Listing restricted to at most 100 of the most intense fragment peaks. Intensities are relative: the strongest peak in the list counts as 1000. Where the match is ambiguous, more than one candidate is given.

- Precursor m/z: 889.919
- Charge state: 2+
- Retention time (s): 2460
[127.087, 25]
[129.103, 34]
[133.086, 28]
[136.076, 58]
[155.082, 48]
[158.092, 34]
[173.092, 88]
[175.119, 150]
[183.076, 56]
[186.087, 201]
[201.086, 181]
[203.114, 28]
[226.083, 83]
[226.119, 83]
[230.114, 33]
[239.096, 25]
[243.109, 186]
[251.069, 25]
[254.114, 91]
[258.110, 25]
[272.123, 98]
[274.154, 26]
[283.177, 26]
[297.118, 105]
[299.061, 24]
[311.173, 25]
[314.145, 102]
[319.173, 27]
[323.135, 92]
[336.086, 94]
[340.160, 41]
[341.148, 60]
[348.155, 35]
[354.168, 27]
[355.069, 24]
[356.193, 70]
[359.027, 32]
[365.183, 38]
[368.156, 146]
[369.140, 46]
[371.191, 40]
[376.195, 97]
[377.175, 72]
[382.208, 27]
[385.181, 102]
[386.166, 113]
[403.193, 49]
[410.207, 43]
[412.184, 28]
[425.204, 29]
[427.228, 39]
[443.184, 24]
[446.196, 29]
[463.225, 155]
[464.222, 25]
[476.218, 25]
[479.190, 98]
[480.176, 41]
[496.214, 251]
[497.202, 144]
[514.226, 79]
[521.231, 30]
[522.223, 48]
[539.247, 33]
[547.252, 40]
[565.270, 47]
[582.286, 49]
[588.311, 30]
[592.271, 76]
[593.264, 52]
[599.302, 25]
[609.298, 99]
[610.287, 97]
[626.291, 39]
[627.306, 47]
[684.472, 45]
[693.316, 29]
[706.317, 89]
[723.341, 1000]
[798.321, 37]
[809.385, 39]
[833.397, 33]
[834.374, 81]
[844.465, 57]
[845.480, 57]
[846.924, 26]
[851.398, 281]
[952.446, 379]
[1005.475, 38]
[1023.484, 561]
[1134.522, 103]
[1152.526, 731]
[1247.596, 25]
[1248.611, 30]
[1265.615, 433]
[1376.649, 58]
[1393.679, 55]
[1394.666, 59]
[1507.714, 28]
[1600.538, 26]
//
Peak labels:
723.341: y7
1152.526: y11
1023.484: y10
1265.615: y12
952.446: y9
851.398: y8
496.214: b5-H2O
186.087: internal AN
243.109: internal NQ
201.086: b2
463.225: y5
175.119: y1
368.156: b4-H2O
497.202: b5-NH3
386.166: b4
1134.522: y11-H2O
385.181: internal AANQ
314.145: internal ANQ
609.298: b6-H2O
272.123: b3
376.195: y4
610.287: b6-NH3
254.114: b3-H2O
706.317: y7-NH3
173.092: a2
226.119: internal QP
834.374: y8-NH3
514.226: b5
356.193: internal NQL
136.076: Y immonium
1376.649: y13-NH3
183.076: b2-H2O
1393.679: y13
627.306: b6
369.140: b4-NH3
371.191: internal QLE
626.291: y6
427.228: internal ANQL
809.385: b8-H2O
1005.475: y10-H2O
348.155: internal PYS
158.092: y1-NH3
230.114: internal TQ
833.397: y8-H2O
446.196: y5-NH3
1507.714: y14
319.173: y3
1247.596: y12-H2O
Peptide: EAANQLEATQPYSGGSR (99%)
PTMs: none; Molecular formula: C73H115N23O29; Monoisotopic mass: 1777.8231 Da; Matched intensity: 76%; Cleavages seen: 14 of 16; Species: Salpingoeca rosetta; Precursor neutral mass: 1777.823 Da; Stretches of unproven order: E1-A2, G15-S16

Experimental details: The digestion used trypsin.